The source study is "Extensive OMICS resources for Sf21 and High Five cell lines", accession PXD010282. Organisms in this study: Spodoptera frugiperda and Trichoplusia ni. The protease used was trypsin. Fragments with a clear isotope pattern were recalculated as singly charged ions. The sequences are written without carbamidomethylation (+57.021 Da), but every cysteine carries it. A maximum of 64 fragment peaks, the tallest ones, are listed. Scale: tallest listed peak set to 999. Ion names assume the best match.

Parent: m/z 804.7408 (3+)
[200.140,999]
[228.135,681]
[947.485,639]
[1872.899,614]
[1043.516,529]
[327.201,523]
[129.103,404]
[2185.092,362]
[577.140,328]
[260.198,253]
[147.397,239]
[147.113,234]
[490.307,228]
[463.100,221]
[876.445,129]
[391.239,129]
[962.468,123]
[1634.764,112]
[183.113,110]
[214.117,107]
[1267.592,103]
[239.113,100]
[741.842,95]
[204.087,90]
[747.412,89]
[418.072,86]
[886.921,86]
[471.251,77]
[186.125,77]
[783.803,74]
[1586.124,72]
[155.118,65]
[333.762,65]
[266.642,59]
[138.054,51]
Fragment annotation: y1 at 147.113; y2 at 260.198; y3 at 391.239; y4 at 490.307; y7 at 747.412; y8 at 876.445; y9 at 947.485; y15 at 1634.764; y17 at 1872.899; y19 2+ at 1043.516; y20 at 2185.092; b2 at 228.135; b3 at 327.201; y1-H2O at 129.103; a2 at 200.140; int(TH) at 239.113
Putative peptide: NLVNVTHTEEEAKAEAADVMIK
Confidence: 99%
Other candidates: nothing close
Modified residues: none; Formula: C102H170N28O37S; Mass error: +0.1 ppm; Bond coverage: 11 of 21; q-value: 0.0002; Source protein: Cytochrome c1, heme protein, mitochondrial (LOC113498160, A0A7E5VZW6); Protein positions: 115-136; Order taken from the database: N1-L2, N4-V5, T6-H7, T8-K13, A16-D18